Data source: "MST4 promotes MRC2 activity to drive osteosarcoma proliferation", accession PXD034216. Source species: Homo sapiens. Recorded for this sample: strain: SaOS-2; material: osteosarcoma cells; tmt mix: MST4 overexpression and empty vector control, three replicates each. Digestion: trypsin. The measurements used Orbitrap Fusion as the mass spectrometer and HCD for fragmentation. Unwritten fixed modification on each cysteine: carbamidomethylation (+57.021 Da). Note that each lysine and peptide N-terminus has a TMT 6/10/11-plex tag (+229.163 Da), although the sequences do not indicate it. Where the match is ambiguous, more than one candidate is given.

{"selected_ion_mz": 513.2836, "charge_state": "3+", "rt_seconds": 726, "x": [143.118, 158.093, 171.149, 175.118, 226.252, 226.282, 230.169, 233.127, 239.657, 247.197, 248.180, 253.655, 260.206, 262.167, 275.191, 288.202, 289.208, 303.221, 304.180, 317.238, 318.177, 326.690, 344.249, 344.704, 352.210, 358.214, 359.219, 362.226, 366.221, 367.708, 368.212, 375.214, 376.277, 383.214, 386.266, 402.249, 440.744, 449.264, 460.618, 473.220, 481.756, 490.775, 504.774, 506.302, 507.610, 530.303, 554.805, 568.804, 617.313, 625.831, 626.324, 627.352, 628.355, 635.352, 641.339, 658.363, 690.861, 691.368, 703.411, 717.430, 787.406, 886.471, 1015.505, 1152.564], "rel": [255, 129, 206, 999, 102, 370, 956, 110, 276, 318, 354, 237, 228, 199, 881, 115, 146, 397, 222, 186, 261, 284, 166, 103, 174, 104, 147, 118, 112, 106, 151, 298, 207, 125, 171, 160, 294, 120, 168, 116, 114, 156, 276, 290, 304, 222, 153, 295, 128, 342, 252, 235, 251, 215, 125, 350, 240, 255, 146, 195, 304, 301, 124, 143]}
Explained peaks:
158.093,y1-NH3
175.118,y1
230.169,cleaved tag
253.655,b2-NH3(2+)
262.167,b2(2+)
288.202,y2
318.177,b3-NH3(2+)
326.690,b3(2+)
367.708,b4-NH3(2+)
386.266,b1
402.249,y3
440.744,b5(2+)
504.774,b6(2+)
506.302,b2-NH3
507.610,p-NH3(3+)
530.303,y4
568.804,b7(2+)
617.313,b8-NH3(2+)
625.831,b8(2+)
635.352,b3-NH3
641.339,y5-NH3
658.363,y5
787.406,y6
886.471,y7
1015.505,y8
1152.564,y9
Best candidate: RHEVEQQNIR (confident)
Elemental formula: C61[13C]4H109N22[15N]O20
Theoretical neutral mass: 1536.8324 Da
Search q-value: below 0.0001
Protein's organism: Homo sapiens
Neutral mass: 1536.829 Da
Order taken from the database: none